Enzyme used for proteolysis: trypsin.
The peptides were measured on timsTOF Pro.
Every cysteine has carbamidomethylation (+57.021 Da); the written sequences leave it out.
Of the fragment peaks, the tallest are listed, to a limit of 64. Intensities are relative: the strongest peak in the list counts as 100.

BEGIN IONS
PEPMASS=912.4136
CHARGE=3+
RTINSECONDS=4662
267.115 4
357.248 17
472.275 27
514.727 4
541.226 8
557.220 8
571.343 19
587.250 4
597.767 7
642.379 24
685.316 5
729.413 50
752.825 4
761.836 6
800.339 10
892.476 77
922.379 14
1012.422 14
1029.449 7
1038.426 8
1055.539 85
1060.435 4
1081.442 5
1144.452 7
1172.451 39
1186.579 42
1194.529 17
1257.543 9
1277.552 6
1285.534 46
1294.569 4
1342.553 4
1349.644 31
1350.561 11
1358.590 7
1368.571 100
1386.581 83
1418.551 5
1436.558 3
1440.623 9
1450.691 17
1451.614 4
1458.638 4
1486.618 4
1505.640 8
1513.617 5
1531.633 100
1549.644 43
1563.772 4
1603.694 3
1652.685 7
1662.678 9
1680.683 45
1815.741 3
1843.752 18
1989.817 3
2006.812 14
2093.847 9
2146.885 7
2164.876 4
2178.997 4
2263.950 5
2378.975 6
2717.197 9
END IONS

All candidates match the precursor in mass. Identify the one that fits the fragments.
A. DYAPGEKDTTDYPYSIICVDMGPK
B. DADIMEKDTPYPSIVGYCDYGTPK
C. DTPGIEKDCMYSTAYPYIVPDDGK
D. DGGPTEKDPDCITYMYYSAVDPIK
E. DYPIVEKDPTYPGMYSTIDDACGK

D fits best.

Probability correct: 99%
Fragment matches:
y3	357.248
y4	472.275
y5	571.343
y6	642.379
y7	729.413
y8	892.476
y9	1055.539
y10	1186.579
y11	1349.644
y12	1450.691
y13	1563.772
y18	2178.997
b6	557.220
b7	685.316
b8	800.339
b10	1012.422
b11	1172.451
b12	1285.534
b13	1386.581
b14	1549.644
b15	1680.683
b16	1843.752
b16(2+)	922.379
b17	2006.812
b18	2093.847
b19	2164.876
b20	2263.950
b21	2378.975
b13-H2O	1368.571
b14-H2O	1531.633
b15-H2O	1662.678
b18-H2O(2+)	1038.426
b19-H2O	2146.885
a11	1144.452
a12	1257.543
a13	1358.590
a15	1652.685
a16	1815.741
PDCIT internal	587.250